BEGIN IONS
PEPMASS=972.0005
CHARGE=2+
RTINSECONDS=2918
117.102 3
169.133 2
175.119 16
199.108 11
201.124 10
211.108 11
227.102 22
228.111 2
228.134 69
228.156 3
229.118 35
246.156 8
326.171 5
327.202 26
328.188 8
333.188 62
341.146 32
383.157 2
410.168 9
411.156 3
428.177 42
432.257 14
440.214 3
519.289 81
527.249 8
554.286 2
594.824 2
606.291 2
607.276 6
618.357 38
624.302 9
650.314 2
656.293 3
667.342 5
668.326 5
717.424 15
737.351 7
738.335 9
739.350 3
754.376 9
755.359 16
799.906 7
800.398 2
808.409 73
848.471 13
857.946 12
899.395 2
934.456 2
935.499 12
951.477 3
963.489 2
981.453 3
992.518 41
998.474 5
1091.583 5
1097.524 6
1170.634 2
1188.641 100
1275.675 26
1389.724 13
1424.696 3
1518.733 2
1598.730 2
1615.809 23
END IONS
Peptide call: VQ[+0.9840]VPENSPVGSMVVSVSAR
Conf.: 0.99
From protein: Protocadherin beta-7 (PCDHB7, Q9Y5E2)
Position in protein: 249-267
Stretches of unproven order: V1-Q2, P4-E5
Assigned peaks: 175.119 (y1+), 199.108 (internal-PE-CO), 201.124 (a2+), 211.108 (b2-H2O+), 227.102 (internal-PE), 229.118 (b2+), 246.156 (y2+), 326.171 (internal-Q[+0.9840]VP), 328.188 (b3+), 333.188 (y3+), 341.146 (internal-PEN), 428.177 (internal-PENS), 432.257 (y4+), 440.214 (internal-VPEN), 519.289 (y5+), 554.286 (b5+), 594.824 (y12++), 618.357 (y6+), 624.302 (internal-PENSPV), 650.314 (b6-H2O+), 668.326 (b6+), 717.424 (y7+), 737.351 (b7-H2O+), 738.335 (b7-NH3+), 755.359 (b7+), 799.906 (y16-NH3++), 808.409 (y16++), 848.471 (y8+), 857.946 (y17++), 934.456 (b9-NH3+), 935.499 (y9+), 951.477 (b9+), 963.489 (precursor-NH3++), 992.518 (y10+), 1091.583 (y11+), 1170.634 (y12-H2O+), 1188.641 (y12+), 1275.675 (y13+), 1389.724 (y14+), 1424.696 (b14+), 1615.809 (y16+)

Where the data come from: Biological source: Homo sapiens. Digested with trypsin. How were the ions fragmented? By HCD.